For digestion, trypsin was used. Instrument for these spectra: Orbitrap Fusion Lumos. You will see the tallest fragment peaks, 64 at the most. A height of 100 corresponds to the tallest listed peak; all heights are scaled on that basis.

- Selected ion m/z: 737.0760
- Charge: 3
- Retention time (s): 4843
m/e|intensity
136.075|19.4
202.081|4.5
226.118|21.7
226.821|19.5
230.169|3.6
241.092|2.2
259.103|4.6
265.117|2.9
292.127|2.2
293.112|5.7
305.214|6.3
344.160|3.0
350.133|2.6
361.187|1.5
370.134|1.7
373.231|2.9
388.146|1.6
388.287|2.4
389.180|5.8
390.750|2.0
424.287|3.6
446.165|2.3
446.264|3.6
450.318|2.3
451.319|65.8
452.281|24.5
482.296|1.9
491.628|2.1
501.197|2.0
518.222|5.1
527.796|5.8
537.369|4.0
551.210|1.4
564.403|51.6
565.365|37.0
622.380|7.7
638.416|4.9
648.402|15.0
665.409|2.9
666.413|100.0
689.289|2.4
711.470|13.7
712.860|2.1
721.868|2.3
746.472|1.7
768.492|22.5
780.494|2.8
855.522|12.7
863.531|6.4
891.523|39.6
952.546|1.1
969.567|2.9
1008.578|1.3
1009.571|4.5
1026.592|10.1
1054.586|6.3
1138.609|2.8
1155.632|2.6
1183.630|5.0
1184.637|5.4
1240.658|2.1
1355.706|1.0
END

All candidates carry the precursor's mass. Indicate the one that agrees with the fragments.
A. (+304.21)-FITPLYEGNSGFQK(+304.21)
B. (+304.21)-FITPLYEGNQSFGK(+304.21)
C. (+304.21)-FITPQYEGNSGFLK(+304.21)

(+304.21)-FITPQYEGNSGFLK(+304.21) (C). b and y ions matched: 4 for A, 4 for B and 15 for C.

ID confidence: high, 99%
Assigned peaks: y1 451.319, y2 564.403, y3 711.470, y4 768.492, y5 855.522, y6 969.567, y7 1026.592, y8 1155.632, b1 452.281, b2 565.365, b3 666.413, b5 891.523, b6 1054.586, b7 1183.630, b8 1240.658, y6-17 952.546, y7-18 1008.578, y8-17 1138.609, b3-18 648.402, a1 424.287, a2 537.369, a3 638.416, a5 863.531, internal-NS 202.081, internal-PQ 226.118, internal-GNS-18 241.092, internal-GNS 259.103, internal-YE-28 265.117, internal-QY 292.127, internal-YE 293.112, internal-YEG 350.133, internal-EGNS 388.146, internal-PQY 389.180, internal-PQYE 518.222, internal-PQYEGN 689.289, imm. Y 136.075, cleaved tag 305.214, b7 13C 1184.637